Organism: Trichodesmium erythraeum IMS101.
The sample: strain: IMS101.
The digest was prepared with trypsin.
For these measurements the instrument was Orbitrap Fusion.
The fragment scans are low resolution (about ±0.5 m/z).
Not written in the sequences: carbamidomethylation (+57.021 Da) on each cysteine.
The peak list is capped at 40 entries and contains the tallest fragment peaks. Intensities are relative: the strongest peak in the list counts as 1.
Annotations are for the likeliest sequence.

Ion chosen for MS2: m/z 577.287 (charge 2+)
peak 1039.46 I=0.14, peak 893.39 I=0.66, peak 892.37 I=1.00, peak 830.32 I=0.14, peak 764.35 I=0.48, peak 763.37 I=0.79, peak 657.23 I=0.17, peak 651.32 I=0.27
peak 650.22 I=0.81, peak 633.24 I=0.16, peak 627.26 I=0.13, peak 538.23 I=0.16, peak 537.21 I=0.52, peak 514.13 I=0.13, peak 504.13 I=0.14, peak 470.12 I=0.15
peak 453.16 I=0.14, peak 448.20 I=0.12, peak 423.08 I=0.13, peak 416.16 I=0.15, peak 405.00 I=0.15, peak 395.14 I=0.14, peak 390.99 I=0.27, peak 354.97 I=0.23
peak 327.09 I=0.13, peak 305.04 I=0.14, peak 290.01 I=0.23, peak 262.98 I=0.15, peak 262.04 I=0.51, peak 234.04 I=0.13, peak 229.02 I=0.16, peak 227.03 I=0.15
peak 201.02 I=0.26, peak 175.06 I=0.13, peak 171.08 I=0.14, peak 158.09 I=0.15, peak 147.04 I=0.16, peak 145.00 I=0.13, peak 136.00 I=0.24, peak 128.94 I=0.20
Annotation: 175.06 (y1 +R); 423.08 (y3 +TF); 537.21 (y4 +N); 650.22 (y5 +I); 763.37 (y6 +I); 892.37 (y7 +E); 262.04 (b2 +TC); 390.99 (b3 +E); 504.13 (b4 +I); 158.09 (y1-NH3); 305.04 (y2-NH3); 633.24 (y5-NH3); 234.04 (a2); 538.23 (y4 isotope); 651.32 (y5 isotope); 764.35 (y6 isotope); 893.39 (y7 isotope)
Peptide call: TCEIINTFR (prob. 99%)
Mods: only the fixed ones; Molecular formula: C49H80N14O16S; Calculated mass: 1152.5597 Da; From protein: Phosphoenolpyruvate carboxylase (ppc, Q117S5); Organism: Trichodesmium erythraeum; Observed mass: 1152.559 Da